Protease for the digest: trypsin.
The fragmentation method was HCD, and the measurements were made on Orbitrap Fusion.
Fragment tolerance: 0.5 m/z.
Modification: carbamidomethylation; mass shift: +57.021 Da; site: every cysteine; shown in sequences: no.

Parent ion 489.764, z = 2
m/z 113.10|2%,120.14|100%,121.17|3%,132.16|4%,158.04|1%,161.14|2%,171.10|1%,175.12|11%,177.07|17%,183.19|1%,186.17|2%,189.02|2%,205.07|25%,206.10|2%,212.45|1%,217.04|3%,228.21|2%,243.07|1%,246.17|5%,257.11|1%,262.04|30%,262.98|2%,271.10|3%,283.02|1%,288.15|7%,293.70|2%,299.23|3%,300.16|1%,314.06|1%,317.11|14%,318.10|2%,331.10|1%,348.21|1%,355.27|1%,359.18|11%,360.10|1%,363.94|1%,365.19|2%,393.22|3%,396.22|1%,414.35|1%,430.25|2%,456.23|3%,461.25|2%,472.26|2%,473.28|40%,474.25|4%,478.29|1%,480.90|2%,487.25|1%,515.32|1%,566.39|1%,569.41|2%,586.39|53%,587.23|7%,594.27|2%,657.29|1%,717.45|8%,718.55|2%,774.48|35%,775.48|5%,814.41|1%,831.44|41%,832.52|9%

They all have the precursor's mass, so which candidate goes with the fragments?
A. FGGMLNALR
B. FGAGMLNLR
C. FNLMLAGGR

A fits best.

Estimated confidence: 99%
Labelled peaks:
| m/z | ion |
|---|---|
| 175.12 | y1 |
| 177.07 | a2 |
| 205.07 | b2 |
| 262.04 | b3 |
| 271.10 | y2-NH3 |
| 288.15 | y2 |
| 359.18 | y3 |
| 360.10 | y3 isotope |
| 365.19 | a4 |
| 393.22 | b4 |
| 456.23 | y4-NH3 |
| 473.28 | y4 |
| 474.25 | y4 isotope |
| 480.90 | p-H2O++ |
| 586.39 | y5 |
| 587.23 | y5 isotope |
| 717.45 | y6 |
| 718.55 | y6 isotope |
| 774.48 | y7 |
| 775.48 | y7 isotope |
| 831.44 | y8 |
| 832.52 | y8 isotope |